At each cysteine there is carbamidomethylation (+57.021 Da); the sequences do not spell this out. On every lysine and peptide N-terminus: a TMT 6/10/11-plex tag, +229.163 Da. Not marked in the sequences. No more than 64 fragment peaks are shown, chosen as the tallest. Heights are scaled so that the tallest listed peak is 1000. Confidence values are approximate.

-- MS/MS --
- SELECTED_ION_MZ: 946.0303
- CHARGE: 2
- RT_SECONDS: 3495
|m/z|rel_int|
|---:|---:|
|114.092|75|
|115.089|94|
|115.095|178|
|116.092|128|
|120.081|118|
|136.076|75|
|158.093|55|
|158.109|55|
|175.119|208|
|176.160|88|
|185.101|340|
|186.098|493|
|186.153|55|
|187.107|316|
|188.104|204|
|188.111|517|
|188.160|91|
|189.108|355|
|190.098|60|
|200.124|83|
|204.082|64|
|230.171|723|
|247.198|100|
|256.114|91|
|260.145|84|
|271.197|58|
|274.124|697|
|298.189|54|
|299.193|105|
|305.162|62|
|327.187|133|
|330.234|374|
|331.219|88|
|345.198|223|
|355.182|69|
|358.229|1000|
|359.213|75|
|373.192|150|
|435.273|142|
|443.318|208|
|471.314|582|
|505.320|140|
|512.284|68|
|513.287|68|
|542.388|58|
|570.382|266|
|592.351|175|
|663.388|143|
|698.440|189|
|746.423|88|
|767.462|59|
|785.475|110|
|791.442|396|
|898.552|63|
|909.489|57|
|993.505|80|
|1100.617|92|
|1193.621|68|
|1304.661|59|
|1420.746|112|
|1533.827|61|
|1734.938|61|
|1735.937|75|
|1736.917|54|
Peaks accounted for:
358.229 → b1+
230.171 → cleaved tag
471.314 → b2+
791.442 → y6+
330.234 → a1+
570.382 → b3+
175.119 → y1+
443.318 → a2+
698.440 → b4+
435.273 → y3+
120.081 → F immonium
1420.746 → y12+
785.475 → b5+
1100.617 → b8+
993.505 → y8+
1193.621 → y10+
898.552 → b6+
305.162 → y2-NH3+
1533.827 → y13+
1304.661 → y11-NH3+
767.462 → b5-H2O+
542.388 → a3+
158.093 → y1-NH3+
Potential peptides:
* QIVQSISDLNEIFR, confident
Chemical formula: C81[13C]4H140N21[15N]O26; Calculated monoisotopic mass: 1890.0414 Da; Precursor mass error: +2.5 ppm; Matched intensity: 45%; Bond coverage: 9 of 13; Observed mass: 1890.046 Da; Order taken from the database: S7-D8, L9-E11, I12-F13

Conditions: This sample is of Mus musculus origin. The sample: strain: C57BL/6 background; material: tibialis anterior muscle; health: mixed: healthy and Duchenne muscular dystrophy models; multiplexed genotypes: wild type, mdx, mdx52 (3 mice each); fraction: IEF fraction 43. The digestion used trypsin. Spectra from Q Exactive, fragmentation method HCD.